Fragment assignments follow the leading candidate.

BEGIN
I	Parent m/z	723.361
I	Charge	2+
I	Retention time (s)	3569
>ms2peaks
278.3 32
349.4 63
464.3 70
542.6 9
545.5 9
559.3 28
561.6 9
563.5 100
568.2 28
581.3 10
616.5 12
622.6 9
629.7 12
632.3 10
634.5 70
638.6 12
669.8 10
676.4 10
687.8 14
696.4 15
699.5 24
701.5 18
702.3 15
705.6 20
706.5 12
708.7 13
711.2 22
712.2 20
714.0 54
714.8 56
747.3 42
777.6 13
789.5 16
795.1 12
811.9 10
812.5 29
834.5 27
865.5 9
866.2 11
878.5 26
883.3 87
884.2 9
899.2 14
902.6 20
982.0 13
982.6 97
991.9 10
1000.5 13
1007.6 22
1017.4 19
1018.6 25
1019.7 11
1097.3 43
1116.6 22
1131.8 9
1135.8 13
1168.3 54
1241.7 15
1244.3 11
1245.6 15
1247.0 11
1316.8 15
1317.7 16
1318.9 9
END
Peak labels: y2 278.3, y3 349.4, y4 464.3, y5 563.5, y6 634.5, y7 747.3, y8 878.5, y9 1007.6, y10 1135.8, b4 568.2, b5 699.5, b6 812.5, b7 883.3, b8 982.6, y6-H2O 616.5, b7-H2O 865.5, prec-H2O 2+ 714.8, b7 iso1 884.2
Assignment: FYQEMLAVDAPR(+6.02)
Match confidence: very high
Mods: a heavy SILAC label on R12
Molecular formula: C59[13C]6H98N16O19S
Monoisotopic mass: 1444.7116 Da
Matched intensity: 51%
Backbone bonds with an ion: 9 of 11

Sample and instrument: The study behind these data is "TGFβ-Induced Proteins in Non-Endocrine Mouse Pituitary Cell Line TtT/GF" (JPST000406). Organism of origin: Mus musculus. Experimental condition: strain: TtT/GF; material: cultured cells; silac mix: vehicle (light) and TGFβ (heavy); fraction: fraction 3. For digestion, trypsin was used. Data acquired on LTQ Orbitrap. Fragment m/z values are accurate only to about 0.5.